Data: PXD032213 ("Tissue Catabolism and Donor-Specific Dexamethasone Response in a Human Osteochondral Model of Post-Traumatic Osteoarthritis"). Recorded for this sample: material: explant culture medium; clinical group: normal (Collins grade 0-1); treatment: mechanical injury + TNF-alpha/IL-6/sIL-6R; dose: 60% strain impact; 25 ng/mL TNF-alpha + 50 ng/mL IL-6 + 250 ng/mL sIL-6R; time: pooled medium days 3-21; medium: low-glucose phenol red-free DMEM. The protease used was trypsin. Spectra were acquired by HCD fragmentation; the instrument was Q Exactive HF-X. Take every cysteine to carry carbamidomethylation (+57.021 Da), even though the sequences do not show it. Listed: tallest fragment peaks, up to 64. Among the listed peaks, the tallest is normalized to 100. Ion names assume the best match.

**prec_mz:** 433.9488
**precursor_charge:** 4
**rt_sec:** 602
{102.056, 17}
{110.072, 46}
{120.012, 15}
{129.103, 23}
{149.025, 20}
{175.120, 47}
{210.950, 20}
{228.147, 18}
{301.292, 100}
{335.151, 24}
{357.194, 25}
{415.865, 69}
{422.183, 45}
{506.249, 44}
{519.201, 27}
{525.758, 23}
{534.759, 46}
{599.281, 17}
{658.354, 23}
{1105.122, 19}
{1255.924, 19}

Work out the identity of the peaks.
- Imm-E, 102.056
- Imm-H, 110.072
- y1, 175.120
- b2, 228.147
- y2, 335.151
- b3, 357.194
- y3, 422.183
- b9^2, 506.249
- y4-17, 519.201
- b10-18^2, 525.758
- b10^2, 534.759
- b11^2, 599.281
- b6, 658.354

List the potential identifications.
RAETSLHTDGENSCR
Confidence: 0.99
Could also be: nothing close

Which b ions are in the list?
b2, b3, b6, b9, b10 and b11.

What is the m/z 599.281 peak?
m/z 599.281: b11^2, the first 11 residues (RAETSLHTDGE), charge 2+.

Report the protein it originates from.
Xylosyltransferase 1 (XYLT1, Q86Y38), residues 662 to 676.